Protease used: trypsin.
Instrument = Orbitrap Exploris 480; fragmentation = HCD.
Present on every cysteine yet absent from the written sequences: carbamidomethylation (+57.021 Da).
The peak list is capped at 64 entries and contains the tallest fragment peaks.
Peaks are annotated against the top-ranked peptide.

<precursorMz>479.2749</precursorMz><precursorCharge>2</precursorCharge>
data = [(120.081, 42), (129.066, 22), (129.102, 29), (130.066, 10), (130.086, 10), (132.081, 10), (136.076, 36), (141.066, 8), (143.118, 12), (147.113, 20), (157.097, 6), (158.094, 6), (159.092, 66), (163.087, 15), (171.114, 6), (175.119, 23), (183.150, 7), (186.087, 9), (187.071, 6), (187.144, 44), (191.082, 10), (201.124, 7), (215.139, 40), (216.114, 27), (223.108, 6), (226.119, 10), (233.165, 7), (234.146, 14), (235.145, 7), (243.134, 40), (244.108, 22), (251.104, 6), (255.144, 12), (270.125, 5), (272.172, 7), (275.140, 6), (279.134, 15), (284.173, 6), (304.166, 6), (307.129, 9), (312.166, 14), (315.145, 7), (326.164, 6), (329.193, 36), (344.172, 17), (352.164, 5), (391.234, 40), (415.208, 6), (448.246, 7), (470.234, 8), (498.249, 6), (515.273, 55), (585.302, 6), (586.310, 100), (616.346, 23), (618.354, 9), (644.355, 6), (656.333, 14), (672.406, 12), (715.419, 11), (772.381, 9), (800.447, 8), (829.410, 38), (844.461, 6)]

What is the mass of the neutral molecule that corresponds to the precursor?
Computed: 956.535 Da. Method: (m/z − 1.00728) × 2.

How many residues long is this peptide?
A total of 8 residues.

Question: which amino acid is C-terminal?
Lysine (K)

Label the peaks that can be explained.
immonium F (120.081) | b2 (243.134) | a2 (215.139) | y3 (391.234) | y1-H2O (129.102) | y5 (616.346) | y1 (147.113) | y6 (715.419) | y1-NH3 (130.086) | y7 (844.461)

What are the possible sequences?
1. IEVPQPFK - very likely, 95%

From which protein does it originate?
2-oxoglutarate dehydrogenase, mitochondrial (KGD1, A0ABP0D9N8, Sporothrix epigloea), residues 263 to 270.

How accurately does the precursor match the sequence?
The calculated m/z equals 479.2738; accordingly, the error equals +2.2 ppm.

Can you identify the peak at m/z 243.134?
The ion b2 accounts for m/z 243.134: the first 2 residues (IE), charge 1+.